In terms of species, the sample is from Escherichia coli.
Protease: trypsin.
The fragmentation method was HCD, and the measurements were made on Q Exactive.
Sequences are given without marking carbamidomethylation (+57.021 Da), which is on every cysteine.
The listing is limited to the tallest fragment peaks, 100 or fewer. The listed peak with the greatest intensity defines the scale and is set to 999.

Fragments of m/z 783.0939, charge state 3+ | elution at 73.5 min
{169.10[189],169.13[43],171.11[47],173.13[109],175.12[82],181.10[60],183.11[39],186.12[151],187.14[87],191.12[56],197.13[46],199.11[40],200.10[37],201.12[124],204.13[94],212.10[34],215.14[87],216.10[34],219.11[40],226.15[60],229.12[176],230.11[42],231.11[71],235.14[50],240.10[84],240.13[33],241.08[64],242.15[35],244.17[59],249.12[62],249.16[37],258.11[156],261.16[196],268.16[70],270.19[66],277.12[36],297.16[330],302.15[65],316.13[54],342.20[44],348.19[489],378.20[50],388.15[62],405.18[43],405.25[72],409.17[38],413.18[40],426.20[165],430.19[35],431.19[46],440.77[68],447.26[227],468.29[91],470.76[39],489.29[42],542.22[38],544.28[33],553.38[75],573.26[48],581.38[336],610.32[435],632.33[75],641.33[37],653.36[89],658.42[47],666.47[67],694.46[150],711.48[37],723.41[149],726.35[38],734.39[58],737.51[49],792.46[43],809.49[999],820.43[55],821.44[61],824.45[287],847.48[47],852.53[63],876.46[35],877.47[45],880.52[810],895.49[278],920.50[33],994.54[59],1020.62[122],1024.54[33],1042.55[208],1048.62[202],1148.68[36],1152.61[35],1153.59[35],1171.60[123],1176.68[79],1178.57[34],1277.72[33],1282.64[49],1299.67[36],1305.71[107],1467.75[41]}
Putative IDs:
#1 RLPTIIDAPAQEFATIYVSGGK [99%]
Molecular formula: C107H171N27O32 | Theoretical neutral mass: 2346.2583 Da | Explained intensity: 82% | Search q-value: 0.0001 | Species: Escherichia coli | Stretches of unproven order: R1-L2, P3-T4, G21-K22
Peak labels: {"809.49": "b7+", "880.52": "b8+", "348.19": "y4+", "610.32": "y6+", "581.38": "b5+", "297.16": "int(PAQ)", "824.45": "y8+", "895.49": "y9+", "447.26": "y5+", "1042.55": "y10+", "1048.62": "b10+", "261.16": "y3+", "169.10": "int(AP)", "229.12": "int(ID)", "426.20": "int(PAQE)", "258.11": "int(QE)", "186.12": "y2-H2O+", "694.46": "b6+", "723.41": "y7+", "201.12": "int(ID-CO)", "1171.60": "y11+", "1020.62": "a10+", "1305.71": "b12+", "204.13": "y2+", "468.29": "b4+", "653.36": "b12++", "187.14": "int(TI-CO)", "215.14": "int(TI)", "240.10": "int(QE-H2O)", "175.12": "b3-H2O++", "1176.68": "b11+", "553.38": "a5+", "405.25": "b7++", "440.77": "b8++", "666.47": "a6+", "270.19": "b2+", "852.53": "a8+", "249.12": "int(EF-CO)", "181.10": "int(PT-H2O)", "191.12": "int(FA-CO)", "378.20": "int(TIY)", "1282.64": "y12-NH3+", "573.26": "int(PAQEF)", "171.11": "int(PT-CO)", "197.13": "int(TI-H2O)", "877.47": "y9-H2O+", "342.20": "int(IID)", "405.18": "int(QEF)", "792.46": "b7-NH3+", "230.11": "int(QE-CO)", "489.29": "b9++", "1467.75": "y14+", "199.11": "int(PT)", "219.11": "int(FA)", "641.33": "y12-H2O++", "200.10": "int(AQ)", "1148.68": "a11+", "277.12": "int(EF)", "1153.59": "y11-H2O+", "1277.72": "a12+", "240.13": "int(APA)", "1024.54": "y10-H2O+"}